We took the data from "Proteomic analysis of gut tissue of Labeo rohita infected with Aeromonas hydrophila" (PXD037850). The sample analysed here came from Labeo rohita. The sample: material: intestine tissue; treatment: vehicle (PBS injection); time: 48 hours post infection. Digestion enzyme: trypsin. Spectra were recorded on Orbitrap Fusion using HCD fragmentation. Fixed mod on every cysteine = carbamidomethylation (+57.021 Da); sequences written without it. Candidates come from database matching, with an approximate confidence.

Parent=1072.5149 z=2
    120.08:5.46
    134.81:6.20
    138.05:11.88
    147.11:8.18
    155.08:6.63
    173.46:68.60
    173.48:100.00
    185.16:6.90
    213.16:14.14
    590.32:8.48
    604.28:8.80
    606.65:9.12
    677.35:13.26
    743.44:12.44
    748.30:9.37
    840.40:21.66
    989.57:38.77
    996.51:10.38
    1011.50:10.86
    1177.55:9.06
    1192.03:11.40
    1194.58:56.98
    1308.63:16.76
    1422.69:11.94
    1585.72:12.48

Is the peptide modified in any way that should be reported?
No, none to report.

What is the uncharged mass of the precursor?
M = (m/z − 1.00728) × 2 = 2143.015 Da.

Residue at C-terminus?
Lysine, written K.

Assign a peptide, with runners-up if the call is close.
* LVTNMYNNPSGLYSSENIK 0.90

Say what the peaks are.
y1: 147.11
a2: 185.16
b2: 213.16
y5: 590.32
y6: 677.35
y7: 840.40
y11-NH3: 1177.55
y11: 1194.58
y12: 1308.63
y13: 1422.69
y14: 1585.72

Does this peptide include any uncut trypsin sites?
None present.

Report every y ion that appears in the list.
y1, y5, y6, y7, y11, y12, y13 and y14.

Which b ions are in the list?
b2.